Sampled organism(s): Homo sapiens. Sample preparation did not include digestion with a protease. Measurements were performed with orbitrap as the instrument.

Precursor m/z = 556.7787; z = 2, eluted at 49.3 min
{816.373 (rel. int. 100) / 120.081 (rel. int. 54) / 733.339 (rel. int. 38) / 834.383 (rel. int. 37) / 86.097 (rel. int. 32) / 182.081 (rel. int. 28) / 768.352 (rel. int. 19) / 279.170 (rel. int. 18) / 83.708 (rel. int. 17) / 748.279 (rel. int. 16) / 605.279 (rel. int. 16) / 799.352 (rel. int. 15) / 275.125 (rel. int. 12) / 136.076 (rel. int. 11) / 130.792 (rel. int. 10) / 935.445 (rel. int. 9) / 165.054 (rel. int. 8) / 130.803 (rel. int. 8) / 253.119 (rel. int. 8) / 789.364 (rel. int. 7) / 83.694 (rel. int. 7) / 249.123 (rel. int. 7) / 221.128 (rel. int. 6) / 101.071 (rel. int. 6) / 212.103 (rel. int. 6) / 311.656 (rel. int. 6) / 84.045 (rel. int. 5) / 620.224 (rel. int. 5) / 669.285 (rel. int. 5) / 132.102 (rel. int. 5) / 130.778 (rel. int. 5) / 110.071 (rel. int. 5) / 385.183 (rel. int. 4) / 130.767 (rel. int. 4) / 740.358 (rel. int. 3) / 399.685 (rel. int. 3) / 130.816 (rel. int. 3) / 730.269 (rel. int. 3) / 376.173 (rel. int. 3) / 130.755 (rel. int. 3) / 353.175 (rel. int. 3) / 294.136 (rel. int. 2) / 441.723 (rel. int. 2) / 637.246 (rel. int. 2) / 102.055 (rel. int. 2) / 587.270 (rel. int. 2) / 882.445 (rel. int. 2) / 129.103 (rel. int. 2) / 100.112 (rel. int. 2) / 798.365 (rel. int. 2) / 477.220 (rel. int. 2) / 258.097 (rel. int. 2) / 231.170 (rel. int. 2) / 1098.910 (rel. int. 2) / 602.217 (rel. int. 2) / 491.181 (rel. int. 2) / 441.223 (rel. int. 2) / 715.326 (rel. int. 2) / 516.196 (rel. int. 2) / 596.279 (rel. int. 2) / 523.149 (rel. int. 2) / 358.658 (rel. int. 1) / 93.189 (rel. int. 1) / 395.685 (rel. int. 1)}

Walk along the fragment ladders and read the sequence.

Charge 2+ and m/z 556.7787 put the neutral mass of the precursor at 1111.543 Da.

In the b series, reading runs from the N-terminus and begins at a proton (1.007):
b2 275.125: +274.118 = a mass that would fit H + H
b3 376.173: +101.048 = T
b4 477.220: +101.047 = T
b5 605.279: +128.059 = Q
b6 733.339: +128.060 = Q
b7 834.383: +101.044 = T
Between the last b ion and the whole peptide (MH+ - H2O): 260.16 = a gap that fits F + L/I (order open)

Together the steps give <274.118>TTQQT<260.16>, with each open stretch written as its mass.

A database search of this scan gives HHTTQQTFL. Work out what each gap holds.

274.118: HH, 274.118 by calculation
260.16: FL, 260.152 by calculation
Total: 1111.541 Da calculated, 1111.543 Da from the precursor.

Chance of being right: 99%
Peak annotations:
y1 132.102
y2 279.170
b2 275.125
b3 376.173
b4 477.220
b5 605.279
b6 733.339
b7 834.383
b5-H2O 587.270
b5-H2O++ 294.136
b6-H2O 715.326
b6-NH3++ 358.658
b7-H2O 816.373
int(TF-CO) 221.128
int(TF) 249.123
imm Q-NH3 84.045
imm L/I 86.097
imm Q 101.071
imm H 110.071
imm F 120.081